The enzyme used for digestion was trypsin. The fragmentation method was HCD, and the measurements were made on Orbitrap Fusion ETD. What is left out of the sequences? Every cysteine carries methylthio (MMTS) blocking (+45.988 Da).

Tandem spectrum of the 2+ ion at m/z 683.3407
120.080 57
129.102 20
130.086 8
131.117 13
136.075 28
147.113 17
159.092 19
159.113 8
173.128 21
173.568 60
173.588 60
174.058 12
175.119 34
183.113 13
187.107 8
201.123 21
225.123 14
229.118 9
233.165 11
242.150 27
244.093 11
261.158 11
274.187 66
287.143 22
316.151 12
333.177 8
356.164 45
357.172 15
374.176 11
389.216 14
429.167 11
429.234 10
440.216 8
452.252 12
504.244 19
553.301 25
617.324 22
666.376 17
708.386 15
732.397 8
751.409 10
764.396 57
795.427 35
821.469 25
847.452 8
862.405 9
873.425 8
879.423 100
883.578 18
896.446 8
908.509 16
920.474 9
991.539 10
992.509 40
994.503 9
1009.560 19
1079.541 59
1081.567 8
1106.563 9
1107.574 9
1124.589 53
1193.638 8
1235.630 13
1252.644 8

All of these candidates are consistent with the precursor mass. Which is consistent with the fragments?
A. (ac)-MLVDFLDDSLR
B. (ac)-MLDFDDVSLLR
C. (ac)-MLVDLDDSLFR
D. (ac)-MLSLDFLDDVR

D - (ac)-MLSLDFLDDVR. Matched b and y ions per candidate: 4 for A, 4 for B, 4 for C and 13 for D.

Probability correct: 99%
Labelled peaks: [(879.423, "y7"), (274.187, "y2"), (1079.541, "y9"), (764.396, "y6"), (120.080, "immonium F"), (356.164, "b3-H2O"), (992.509, "y8"), (175.119, "y1"), (287.143, "b2"), (617.324, "y5"), (173.128, "LS-CO internal"), (201.123, "LS internal"), (504.244, "y4"), (389.216, "y3"), (183.113, "LS-H2O internal"), (316.151, "SLD internal"), (174.058, "b1"), (374.176, "b3"), (429.234, "LSLD internal"), (229.118, "LD internal"), (862.405, "y7-NH3"), (440.216, "y7(2+)")]
Probable co-eluting peptide: IQDTIEITGTFK, charge 2, m/z 683.37; its peaks: y1 147.113, b2 242.150, y4 452.252, y5 553.301, y7 795.427, y8 908.509, y9 1009.560, y10 1124.589, y11 1252.644